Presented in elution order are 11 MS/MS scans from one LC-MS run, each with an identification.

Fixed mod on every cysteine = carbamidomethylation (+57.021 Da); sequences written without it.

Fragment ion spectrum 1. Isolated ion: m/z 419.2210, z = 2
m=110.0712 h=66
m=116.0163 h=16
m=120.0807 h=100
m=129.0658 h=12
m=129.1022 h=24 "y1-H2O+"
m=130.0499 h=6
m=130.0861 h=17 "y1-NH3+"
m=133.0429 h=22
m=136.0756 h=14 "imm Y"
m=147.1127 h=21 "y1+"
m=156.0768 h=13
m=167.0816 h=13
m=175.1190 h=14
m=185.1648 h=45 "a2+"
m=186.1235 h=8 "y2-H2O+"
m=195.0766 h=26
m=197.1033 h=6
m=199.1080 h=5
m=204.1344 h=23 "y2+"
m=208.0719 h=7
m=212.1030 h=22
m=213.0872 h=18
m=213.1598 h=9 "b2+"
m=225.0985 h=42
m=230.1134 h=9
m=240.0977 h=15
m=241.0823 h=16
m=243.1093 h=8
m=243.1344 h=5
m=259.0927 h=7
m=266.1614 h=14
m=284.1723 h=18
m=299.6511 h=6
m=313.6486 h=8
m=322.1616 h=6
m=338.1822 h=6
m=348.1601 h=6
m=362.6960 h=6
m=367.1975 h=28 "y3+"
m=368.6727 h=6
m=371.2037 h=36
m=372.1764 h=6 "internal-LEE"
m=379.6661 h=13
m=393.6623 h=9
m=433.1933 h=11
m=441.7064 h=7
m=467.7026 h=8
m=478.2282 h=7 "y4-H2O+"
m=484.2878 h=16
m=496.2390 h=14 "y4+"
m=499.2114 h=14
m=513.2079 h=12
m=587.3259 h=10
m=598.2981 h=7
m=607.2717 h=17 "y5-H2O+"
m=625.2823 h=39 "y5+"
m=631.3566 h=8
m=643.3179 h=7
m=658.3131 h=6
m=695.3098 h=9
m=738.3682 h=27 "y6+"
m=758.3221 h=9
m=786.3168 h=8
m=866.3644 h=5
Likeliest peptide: VLEEYGK
Confidence: very high
Chemical formula: C38H60N8O13
Theoretical neutral mass: 836.4280 Da
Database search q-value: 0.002

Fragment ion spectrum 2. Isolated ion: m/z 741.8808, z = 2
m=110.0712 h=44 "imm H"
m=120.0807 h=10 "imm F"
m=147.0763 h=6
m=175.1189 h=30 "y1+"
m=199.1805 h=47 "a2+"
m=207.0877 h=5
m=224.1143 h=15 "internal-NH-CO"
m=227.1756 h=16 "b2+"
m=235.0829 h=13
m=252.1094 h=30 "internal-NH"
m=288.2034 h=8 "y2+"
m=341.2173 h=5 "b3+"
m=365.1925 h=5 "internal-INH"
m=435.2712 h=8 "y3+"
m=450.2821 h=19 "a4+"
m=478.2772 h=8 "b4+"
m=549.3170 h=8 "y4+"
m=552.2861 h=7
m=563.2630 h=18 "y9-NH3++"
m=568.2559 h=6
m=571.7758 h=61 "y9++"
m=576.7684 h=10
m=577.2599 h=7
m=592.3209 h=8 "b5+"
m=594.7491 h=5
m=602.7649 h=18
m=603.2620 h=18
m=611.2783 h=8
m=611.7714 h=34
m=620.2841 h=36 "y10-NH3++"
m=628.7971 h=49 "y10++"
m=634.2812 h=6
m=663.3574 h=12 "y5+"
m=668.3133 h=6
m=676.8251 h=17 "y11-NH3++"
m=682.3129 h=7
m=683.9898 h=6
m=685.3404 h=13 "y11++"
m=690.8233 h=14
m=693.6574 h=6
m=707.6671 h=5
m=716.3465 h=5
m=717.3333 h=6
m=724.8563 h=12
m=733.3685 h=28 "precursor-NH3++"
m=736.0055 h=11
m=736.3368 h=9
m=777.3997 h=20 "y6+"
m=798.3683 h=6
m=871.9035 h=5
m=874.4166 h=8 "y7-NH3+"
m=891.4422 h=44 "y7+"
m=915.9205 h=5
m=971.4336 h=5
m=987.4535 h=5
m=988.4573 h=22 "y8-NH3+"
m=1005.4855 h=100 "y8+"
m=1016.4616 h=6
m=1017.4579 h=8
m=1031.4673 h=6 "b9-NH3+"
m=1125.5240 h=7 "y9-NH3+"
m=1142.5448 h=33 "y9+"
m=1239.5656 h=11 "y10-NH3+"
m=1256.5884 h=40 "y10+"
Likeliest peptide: IINHNNNNNFLR
Confidence: very high
Chemical formula: C63H99N23O19
Theoretical neutral mass: 1481.7488 Da
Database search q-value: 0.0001

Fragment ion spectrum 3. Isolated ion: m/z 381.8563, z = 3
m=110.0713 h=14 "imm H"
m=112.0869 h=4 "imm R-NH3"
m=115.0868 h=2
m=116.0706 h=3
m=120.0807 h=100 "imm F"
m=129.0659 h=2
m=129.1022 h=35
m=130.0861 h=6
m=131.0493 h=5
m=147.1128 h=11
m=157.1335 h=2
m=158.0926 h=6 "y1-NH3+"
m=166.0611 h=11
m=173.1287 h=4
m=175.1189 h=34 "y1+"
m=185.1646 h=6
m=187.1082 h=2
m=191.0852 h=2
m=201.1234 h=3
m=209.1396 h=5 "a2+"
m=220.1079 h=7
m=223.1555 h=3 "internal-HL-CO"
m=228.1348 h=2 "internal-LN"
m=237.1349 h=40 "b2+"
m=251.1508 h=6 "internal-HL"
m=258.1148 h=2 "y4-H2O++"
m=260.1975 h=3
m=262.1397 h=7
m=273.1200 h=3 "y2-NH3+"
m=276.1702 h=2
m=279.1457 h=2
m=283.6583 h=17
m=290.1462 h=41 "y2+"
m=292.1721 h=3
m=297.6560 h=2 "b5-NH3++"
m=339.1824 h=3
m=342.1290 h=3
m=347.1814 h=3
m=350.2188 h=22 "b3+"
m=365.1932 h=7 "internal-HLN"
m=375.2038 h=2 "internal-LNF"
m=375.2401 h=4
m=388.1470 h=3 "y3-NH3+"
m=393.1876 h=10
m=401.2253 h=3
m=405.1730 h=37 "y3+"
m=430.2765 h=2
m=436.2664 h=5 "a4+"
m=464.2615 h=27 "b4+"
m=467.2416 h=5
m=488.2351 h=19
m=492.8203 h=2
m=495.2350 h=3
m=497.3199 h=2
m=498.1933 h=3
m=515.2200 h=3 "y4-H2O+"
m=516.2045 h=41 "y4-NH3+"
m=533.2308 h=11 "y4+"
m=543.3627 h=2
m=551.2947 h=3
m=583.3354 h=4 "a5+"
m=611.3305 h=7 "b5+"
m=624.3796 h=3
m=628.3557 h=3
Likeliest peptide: VHLNFQDDR
Confidence: very high
Chemical formula: C49H74N16O16
Theoretical neutral mass: 1142.5469 Da
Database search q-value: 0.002

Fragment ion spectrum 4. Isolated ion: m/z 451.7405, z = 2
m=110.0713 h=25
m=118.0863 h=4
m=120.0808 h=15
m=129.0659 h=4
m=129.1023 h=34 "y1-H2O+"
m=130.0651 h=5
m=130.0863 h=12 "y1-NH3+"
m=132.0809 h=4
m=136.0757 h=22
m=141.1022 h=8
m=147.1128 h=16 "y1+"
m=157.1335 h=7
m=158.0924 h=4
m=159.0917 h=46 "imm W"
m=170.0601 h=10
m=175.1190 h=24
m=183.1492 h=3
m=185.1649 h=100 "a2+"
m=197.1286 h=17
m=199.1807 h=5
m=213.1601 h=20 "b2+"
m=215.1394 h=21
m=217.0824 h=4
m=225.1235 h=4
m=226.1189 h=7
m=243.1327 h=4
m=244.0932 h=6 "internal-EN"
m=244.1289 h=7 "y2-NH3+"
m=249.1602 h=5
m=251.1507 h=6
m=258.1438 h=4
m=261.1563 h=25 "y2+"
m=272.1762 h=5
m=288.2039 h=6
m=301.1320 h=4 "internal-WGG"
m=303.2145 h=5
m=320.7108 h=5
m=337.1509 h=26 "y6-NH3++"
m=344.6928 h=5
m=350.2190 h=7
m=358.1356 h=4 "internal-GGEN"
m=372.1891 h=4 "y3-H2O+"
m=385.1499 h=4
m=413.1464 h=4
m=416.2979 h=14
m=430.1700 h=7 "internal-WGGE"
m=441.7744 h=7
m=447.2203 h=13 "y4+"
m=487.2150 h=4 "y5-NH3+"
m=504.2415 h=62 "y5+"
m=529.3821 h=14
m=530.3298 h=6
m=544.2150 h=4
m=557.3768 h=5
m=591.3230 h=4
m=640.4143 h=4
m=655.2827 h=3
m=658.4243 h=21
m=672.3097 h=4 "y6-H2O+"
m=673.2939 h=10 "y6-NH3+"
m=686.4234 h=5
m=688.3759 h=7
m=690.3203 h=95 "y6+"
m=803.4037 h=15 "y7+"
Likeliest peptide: VLWGGENK
Confidence: very high
Chemical formula: C41H63N11O12
Theoretical neutral mass: 901.4658 Da
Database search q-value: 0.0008

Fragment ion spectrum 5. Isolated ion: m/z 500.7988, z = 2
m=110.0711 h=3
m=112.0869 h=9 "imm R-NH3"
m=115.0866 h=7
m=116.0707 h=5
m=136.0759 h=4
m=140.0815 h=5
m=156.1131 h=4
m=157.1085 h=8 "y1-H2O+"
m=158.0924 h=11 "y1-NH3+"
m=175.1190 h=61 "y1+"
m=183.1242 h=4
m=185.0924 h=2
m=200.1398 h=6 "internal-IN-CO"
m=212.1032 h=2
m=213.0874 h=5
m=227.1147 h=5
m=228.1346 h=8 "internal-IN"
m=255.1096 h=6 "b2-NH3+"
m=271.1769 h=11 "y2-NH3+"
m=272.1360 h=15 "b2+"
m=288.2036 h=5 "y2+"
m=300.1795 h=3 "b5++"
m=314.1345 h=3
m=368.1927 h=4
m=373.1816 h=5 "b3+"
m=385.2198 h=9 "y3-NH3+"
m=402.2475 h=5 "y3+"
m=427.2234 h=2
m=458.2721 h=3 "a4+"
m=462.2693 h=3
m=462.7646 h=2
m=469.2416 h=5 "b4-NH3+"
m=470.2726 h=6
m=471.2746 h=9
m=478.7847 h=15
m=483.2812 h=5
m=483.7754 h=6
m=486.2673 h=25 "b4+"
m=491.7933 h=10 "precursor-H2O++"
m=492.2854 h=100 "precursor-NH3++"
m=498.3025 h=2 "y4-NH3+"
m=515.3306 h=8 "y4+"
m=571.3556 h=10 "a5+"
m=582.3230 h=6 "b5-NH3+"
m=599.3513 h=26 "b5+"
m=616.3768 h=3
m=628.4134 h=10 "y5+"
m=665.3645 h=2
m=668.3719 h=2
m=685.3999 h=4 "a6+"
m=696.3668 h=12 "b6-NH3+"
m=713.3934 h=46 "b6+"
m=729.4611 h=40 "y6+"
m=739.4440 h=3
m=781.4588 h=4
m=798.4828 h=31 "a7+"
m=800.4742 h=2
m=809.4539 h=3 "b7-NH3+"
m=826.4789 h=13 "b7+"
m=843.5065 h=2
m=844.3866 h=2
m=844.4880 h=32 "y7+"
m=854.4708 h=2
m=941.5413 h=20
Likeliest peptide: RDTLINIR
Confidence: very high
Chemical formula: C42H77N15O13
Theoretical neutral mass: 999.5825 Da
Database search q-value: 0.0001

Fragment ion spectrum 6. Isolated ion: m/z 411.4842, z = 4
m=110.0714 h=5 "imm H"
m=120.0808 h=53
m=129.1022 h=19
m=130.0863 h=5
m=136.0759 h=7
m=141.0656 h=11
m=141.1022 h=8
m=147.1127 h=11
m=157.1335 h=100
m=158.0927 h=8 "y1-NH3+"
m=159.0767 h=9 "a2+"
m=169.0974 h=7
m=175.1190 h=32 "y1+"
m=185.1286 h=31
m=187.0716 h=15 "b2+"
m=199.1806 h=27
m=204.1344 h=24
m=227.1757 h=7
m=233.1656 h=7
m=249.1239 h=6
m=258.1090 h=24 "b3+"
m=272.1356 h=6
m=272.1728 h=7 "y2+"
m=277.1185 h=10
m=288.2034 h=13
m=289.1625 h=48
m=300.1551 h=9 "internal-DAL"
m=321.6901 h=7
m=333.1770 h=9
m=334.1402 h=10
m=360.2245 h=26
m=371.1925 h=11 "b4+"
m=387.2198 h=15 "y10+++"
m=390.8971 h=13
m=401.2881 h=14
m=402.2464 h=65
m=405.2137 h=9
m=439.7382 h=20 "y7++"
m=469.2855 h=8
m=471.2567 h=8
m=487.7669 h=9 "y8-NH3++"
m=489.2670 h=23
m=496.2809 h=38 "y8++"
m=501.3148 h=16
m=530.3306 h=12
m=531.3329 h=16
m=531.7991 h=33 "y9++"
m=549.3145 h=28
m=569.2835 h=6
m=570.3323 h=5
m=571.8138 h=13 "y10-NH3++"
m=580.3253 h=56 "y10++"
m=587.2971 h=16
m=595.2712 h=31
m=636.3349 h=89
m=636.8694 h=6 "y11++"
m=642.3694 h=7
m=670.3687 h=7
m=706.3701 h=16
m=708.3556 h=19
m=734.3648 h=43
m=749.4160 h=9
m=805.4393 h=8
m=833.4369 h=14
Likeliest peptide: ADALIPALAQNHRPR
Confidence: very high
Chemical formula: C71H119N25O20
Theoretical neutral mass: 1641.9063 Da
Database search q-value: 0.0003

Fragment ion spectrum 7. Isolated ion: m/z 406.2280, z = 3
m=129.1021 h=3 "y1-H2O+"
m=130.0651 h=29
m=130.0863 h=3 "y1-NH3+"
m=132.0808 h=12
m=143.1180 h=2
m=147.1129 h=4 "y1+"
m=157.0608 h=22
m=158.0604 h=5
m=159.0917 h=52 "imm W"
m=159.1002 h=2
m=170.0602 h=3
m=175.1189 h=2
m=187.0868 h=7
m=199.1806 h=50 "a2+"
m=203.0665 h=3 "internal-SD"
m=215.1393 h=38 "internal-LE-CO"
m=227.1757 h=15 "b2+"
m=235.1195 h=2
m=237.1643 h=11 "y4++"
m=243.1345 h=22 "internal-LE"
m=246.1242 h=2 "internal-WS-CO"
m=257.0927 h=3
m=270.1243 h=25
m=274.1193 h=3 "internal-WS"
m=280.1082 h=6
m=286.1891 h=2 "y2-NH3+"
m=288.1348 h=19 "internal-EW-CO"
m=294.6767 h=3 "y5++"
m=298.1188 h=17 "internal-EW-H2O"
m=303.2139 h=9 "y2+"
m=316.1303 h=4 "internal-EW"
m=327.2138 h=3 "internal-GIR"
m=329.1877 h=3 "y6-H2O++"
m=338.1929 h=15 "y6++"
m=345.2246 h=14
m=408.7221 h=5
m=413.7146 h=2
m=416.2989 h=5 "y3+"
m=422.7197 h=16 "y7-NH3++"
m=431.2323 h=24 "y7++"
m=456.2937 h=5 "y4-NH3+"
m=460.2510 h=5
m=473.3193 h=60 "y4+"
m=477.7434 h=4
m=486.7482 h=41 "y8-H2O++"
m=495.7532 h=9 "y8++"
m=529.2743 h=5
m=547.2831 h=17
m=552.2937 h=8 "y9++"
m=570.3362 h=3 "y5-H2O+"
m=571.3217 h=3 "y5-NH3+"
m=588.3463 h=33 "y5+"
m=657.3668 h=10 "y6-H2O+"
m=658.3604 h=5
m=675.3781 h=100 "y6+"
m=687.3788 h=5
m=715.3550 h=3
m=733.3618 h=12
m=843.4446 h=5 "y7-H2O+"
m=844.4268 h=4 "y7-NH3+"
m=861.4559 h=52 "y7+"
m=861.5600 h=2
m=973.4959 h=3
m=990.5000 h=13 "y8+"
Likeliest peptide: ILEWSDGIRK
Confidence: very high
Chemical formula: C55H89N15O16
Theoretical neutral mass: 1215.6612 Da
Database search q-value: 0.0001

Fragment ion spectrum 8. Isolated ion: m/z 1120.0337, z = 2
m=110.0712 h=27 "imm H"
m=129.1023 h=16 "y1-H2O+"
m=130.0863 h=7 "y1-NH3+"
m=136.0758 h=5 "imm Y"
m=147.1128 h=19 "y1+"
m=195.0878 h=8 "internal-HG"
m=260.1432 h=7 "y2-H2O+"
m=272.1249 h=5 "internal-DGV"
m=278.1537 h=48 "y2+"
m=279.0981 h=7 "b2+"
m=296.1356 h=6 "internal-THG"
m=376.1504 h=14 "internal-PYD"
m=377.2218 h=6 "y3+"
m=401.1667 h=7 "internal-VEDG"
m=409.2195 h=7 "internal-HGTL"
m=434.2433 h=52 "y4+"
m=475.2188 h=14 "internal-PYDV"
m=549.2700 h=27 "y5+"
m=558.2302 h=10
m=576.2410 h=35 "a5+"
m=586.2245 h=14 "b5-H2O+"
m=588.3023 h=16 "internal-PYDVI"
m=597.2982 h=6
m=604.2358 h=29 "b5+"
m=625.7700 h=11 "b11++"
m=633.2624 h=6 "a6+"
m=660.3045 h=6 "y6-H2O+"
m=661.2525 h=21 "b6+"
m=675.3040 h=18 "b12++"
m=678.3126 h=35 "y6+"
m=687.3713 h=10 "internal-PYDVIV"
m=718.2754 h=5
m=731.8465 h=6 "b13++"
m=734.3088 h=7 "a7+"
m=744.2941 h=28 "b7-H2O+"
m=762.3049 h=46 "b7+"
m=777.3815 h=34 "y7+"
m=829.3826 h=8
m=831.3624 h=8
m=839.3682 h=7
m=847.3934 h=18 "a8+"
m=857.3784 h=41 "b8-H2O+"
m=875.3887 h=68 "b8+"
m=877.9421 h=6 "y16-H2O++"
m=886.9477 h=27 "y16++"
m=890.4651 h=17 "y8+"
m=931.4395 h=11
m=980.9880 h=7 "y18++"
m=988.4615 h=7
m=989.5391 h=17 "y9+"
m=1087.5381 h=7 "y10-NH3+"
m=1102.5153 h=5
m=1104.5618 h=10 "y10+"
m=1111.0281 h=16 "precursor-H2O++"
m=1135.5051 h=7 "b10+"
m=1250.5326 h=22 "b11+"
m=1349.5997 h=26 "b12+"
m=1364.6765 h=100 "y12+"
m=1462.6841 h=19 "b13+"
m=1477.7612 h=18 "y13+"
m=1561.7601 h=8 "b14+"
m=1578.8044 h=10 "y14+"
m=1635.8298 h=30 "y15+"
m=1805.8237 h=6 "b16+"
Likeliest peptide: YDSTHGTLPYDVIVEDGVMK
Confidence: very high
Chemical formula: C99H151N23O34S
Theoretical neutral mass: 2238.0515 Da
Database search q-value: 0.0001

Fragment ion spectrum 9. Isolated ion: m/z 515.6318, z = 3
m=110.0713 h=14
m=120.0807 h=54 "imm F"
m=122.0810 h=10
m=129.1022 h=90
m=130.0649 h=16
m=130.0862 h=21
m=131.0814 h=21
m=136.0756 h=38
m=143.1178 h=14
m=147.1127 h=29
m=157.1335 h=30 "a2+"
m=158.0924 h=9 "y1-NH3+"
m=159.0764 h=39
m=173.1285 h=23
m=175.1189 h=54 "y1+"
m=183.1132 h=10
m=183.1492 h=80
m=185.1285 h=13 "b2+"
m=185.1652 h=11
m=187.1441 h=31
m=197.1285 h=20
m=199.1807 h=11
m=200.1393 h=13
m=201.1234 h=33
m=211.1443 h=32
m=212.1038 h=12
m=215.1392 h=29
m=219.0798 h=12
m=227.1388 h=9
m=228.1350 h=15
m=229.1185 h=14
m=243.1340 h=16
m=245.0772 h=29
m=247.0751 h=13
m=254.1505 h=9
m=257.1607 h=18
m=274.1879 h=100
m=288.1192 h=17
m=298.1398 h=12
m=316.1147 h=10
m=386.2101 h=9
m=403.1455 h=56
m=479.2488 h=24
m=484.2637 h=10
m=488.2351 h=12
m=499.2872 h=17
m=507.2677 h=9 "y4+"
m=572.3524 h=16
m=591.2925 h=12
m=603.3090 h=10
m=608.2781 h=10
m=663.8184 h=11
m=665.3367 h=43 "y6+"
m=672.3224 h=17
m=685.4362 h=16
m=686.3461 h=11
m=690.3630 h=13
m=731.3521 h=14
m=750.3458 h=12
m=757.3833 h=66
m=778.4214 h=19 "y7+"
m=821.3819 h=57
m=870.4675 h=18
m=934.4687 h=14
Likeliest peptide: ALTIAPSILSANFAR
Confidence: high
Chemical formula: C70H117N19O20
Theoretical neutral mass: 1543.8722 Da
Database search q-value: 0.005

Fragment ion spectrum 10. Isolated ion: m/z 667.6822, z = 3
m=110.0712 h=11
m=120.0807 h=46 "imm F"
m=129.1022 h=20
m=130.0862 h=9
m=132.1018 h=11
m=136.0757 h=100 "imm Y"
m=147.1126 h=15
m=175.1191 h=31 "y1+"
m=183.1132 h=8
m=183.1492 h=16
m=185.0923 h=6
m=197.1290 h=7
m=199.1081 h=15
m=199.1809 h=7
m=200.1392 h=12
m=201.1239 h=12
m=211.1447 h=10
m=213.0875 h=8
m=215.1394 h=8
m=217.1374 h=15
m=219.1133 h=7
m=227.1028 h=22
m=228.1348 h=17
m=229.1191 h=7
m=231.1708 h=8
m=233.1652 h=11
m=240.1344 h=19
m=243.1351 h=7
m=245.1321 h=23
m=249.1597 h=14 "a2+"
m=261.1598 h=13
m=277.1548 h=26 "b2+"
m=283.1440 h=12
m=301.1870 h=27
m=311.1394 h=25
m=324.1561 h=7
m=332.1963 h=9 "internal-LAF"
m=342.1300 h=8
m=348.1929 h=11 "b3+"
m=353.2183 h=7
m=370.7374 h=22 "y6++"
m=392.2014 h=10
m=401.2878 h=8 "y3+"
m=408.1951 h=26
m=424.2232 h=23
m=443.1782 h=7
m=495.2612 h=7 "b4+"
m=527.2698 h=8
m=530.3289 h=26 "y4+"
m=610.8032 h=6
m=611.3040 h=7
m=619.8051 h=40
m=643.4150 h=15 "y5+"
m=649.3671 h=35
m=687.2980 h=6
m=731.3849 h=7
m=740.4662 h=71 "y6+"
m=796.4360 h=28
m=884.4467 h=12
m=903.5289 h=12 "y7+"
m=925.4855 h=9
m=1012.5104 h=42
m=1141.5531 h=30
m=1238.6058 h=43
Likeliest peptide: YLAFLSSGGSDYPIELLR
Confidence: very high
Chemical formula: C93H141N21O28
Theoretical neutral mass: 2000.0255 Da
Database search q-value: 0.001

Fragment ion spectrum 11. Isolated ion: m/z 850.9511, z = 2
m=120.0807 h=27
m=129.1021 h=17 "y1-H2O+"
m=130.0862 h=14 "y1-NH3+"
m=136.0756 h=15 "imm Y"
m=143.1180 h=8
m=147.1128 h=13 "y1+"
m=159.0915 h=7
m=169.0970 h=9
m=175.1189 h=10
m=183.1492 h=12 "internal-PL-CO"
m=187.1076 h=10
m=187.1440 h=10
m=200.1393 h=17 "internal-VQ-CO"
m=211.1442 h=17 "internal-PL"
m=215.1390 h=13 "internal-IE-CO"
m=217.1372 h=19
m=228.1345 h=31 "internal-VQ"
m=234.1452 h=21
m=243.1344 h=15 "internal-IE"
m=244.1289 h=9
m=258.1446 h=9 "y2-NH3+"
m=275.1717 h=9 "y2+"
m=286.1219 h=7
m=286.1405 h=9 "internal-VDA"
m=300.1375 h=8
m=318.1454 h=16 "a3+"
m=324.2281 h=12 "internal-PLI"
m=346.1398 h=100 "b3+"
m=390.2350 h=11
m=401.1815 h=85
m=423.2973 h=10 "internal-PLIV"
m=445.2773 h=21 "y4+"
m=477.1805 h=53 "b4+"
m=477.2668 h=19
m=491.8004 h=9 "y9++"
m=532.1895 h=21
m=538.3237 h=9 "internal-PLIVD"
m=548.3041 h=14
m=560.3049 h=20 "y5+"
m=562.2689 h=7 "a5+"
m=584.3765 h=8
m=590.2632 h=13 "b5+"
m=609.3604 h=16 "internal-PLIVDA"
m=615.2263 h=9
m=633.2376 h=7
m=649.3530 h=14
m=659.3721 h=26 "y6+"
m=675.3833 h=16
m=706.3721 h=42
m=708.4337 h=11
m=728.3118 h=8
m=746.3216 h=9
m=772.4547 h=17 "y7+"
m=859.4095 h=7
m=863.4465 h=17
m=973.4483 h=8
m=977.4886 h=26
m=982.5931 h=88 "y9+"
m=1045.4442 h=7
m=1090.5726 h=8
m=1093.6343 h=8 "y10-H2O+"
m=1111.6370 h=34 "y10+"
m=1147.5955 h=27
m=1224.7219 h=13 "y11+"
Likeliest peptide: [Gln->pyro-Glu]-QYAMIEPLIVDAVQK
Confidence: very high
Chemical formula: C78H125N17O23S
Theoretical neutral mass: 1699.8855 Da
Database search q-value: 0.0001

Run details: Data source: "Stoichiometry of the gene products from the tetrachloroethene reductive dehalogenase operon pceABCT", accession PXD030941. Origin (species): Dehalobacter restrictus. Proteins were subjected to digestion with trypsin. MS/MS on Orbitrap Exploris 480, fragmentation by HCD.